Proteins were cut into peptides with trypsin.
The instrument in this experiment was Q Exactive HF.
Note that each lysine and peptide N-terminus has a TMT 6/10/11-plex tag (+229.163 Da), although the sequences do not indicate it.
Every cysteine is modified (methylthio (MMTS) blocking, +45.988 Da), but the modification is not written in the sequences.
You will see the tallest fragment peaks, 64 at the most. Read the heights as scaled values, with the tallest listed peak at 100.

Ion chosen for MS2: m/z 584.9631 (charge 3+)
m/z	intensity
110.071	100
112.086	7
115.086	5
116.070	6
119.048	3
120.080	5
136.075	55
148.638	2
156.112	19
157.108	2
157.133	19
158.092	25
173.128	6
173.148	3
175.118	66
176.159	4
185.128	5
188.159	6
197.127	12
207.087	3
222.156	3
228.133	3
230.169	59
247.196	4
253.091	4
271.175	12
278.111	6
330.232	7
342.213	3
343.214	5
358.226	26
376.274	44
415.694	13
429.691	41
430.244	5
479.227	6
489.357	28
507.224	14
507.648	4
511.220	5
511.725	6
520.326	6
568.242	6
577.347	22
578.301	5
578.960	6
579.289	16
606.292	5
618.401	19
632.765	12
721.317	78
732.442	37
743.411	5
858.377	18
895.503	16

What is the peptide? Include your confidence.
QCVDHYNEIK, 99%

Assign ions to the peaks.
{"110.071": "H immonium", "721.317": "b4", "230.169": "intact tag", "136.075": "Y immonium", "376.274": "y1", "429.691": "b5++", "732.442": "y4", "489.357": "y2", "358.226": "b1", "618.401": "y3", "858.377": "b5", "579.289": "parent-NH3+++", "895.503": "y5", "507.224": "b2", "632.765": "b8++", "330.232": "a1", "278.111": "int. YN", "568.242": "b7++", "578.960": "parent-H2O+++", "479.227": "a2", "606.292": "b3", "578.301": "a3", "511.220": "b6++", "253.091": "int. DH"}

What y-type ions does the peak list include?
y1, y2, y3, y4 and y5.

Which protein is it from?
NADH dehydrogenase [ubiquinone] 1 alpha subcomplex subunit 10, mitochondrial (Ndufa10, Q99LC3, Mus musculus), residues 182 to 191; it is shared, with other genes numbering 2.

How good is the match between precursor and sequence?
The expected m/z is 584.9653, making the error -3.8 ppm.